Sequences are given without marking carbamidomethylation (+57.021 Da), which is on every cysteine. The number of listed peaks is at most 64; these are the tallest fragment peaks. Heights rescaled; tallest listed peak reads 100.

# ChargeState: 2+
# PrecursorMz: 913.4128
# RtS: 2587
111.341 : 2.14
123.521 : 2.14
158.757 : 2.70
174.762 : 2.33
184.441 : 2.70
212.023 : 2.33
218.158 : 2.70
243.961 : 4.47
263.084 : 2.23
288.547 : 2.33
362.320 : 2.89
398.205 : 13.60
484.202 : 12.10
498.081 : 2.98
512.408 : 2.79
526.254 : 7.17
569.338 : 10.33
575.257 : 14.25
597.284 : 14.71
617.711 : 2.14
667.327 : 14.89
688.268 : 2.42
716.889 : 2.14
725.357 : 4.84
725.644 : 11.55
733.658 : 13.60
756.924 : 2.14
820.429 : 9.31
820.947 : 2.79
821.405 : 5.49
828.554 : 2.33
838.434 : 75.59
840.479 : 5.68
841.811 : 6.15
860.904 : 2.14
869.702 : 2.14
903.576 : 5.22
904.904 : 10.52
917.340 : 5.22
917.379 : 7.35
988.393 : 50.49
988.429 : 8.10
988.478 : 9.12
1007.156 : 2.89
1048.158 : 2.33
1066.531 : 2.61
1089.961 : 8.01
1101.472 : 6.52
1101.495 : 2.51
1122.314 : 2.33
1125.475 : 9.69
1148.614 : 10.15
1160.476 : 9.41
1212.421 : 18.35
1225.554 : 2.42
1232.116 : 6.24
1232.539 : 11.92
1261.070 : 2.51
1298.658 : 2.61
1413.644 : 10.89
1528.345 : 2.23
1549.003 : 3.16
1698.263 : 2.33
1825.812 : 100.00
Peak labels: 988.393 -> y7 | 1101.472 -> y8 +L | 1413.644 -> y11 +ALQ | 484.202 -> b5 | 597.284 -> b6 +L | 725.357 -> b7 +Q | 838.434 -> b8 +L | 1066.531 -> b10 +PM | 820.429 -> b8-H2O | 821.405 -> b8-NH3 | 904.904 -> precursor-NH3++ | 1825.812 -> precursor
Plausible peptides:
1. DPAEALQLPMDY[Phospho]VQR 90%
Calculated mass: 1824.8118 Da; Explained intensity: 52%; Bond coverage: 6 of 14; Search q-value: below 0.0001; Protein: Phenylalanine--tRNA ligase alpha subunit (FARSA, Q9Y285); Location: 281-295; Neutral mass: 1824.811 Da

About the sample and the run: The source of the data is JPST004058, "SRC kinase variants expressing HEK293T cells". The sample analysed here came from Homo sapiens. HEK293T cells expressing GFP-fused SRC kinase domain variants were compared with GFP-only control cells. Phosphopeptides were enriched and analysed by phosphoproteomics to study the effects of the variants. Recorded for this sample: strain: HEK293T; material: cell lysate; extract: TiO2 phosphopeptide enrichment. The proteins had been digested by trypsin.